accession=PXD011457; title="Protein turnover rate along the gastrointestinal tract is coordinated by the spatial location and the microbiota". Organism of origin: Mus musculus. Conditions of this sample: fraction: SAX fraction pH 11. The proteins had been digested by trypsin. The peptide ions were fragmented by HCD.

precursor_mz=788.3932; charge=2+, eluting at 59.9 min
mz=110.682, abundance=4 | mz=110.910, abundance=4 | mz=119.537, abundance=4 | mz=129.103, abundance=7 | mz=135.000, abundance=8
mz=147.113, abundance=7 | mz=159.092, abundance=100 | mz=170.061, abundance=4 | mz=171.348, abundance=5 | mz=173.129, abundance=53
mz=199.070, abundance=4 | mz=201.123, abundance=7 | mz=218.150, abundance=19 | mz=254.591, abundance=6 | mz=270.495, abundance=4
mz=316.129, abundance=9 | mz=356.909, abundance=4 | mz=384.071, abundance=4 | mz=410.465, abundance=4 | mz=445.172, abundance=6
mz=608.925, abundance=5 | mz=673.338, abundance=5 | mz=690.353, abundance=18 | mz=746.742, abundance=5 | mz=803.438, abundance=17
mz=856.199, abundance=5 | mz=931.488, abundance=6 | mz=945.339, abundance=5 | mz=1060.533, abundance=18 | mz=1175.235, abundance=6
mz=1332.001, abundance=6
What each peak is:
147.113  y1 +K
218.150  y2 +A
690.353  y6
803.438  y7 +I
931.488  y8 +Q
1060.533  y9 +E
201.123  b2 +SI
129.103  y1-18
173.129  a2
316.129  int WE
445.172  int WEE
159.092  imm(W)
Possible sequences:
1) SIWEEQINSRDAK - confident, 99%
Modifications: none
Formula: C67H106N20O24
Monoisotopic mass: 1574.7689 Da
Error: +1.9 ppm
Explained intensity: 74%
Bonds covered: 7 of 12
Protein match: DnaJ homolog subfamily C member 10 (Dnajc10, Q9DC23)
Residues: 757-769
Organism: Mus musculus
Order not fixed by the main ion series: S1-I2, W3-E4, N8-D11